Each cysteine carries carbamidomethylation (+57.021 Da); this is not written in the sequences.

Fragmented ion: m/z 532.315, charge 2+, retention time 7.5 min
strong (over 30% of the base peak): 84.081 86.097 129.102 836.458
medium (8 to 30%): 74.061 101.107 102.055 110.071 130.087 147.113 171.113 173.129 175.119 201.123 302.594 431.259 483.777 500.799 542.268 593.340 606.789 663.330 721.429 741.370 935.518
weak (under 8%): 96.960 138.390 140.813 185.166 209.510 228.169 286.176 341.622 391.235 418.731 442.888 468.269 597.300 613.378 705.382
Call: KVDKAYALR (prob. 99%)
Chemical formula: C48H82N14O13
Share of listed intensity explained: 37%
Cleavages seen: 6 of 8
Taxon: Aspergillus brasiliensis
Neutral mass: 1062.615 Da
Labelled peaks: 84.08 -> imm. K-17 | 86.10 -> imm. L/I | 101.11 -> a1 | 175.12 -> y1 | 228.17 -> b2 | 418.73 -> y7^2 | 468.27 -> y8^2 | 593.34 -> y5 | 705.38 -> b6 | 721.43 -> y6 | 836.46 -> y7 | 935.52 -> y8

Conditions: The sample is from Aspergillus brasiliensis CBS 101740. Sample details: strain: CBS 101740; material: conidia; treatment: untreated control; dose: 0 J/cm2. Enzymatic digestion was performed using trypsin. Acquisition was done on Q Exactive HF.